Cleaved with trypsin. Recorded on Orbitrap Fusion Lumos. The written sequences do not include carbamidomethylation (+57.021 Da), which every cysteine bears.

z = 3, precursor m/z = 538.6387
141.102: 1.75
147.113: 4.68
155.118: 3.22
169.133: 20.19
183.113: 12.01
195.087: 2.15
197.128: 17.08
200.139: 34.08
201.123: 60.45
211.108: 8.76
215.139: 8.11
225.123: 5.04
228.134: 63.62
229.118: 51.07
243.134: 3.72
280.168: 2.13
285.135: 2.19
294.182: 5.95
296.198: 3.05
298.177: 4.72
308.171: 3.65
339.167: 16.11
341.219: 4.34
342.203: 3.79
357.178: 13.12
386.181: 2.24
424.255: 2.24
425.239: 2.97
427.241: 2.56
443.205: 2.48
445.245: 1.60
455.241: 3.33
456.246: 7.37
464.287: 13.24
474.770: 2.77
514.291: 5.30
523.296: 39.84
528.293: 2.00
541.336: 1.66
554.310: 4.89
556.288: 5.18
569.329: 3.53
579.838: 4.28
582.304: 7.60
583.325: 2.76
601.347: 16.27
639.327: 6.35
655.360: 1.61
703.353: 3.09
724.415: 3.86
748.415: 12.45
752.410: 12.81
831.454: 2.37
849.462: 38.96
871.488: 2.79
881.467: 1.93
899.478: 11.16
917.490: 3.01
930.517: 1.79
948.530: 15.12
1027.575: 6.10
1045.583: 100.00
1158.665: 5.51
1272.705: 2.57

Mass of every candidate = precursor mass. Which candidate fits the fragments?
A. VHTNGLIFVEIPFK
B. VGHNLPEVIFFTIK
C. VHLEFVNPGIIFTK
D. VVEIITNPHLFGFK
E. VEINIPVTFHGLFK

The answer is E.

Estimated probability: 99%
Fragment annotation: 1045.583 y9, 228.134 int. IN, 201.123 a2, 229.118 b2, 523.296 y9++, 849.462 y7, 200.139 int. IN-CO, 169.133 int. PV-CO, 197.128 int. PV, 601.347 y5, 339.167 int. EIN-H2O, 948.530 y8, 464.287 y4, 357.178 int. EIN, 748.415 y6, 211.108 b2-H2O, 215.139 int. EI-CO, 582.304 int. PVTFH, 456.246 b4, 639.327 int. PVTFHG, 1027.575 y9-H2O, 294.182 y2, 1158.665 y10, 514.291 y9-H2O++, 225.123 int. EI-H2O, 298.177 int. PVT, 147.113 y1, 341.219 int. INI, 579.838 y10++, 342.203 b3, 243.134 int. EI, 308.171 int. HGL, 569.329 b5, 455.241 int. FHGL, 425.239 y7++, 474.770 y8++, 1272.705 y11, 443.205 int. TFHG, 831.454 y7-H2O, 424.255 int. NIPV, 386.181 int. TFH, 285.135 int. FH, 195.087 int. HG, 280.168 int. PVT-H2O, 930.517 y8-H2O, 541.336 a5, 445.245 int. PVTF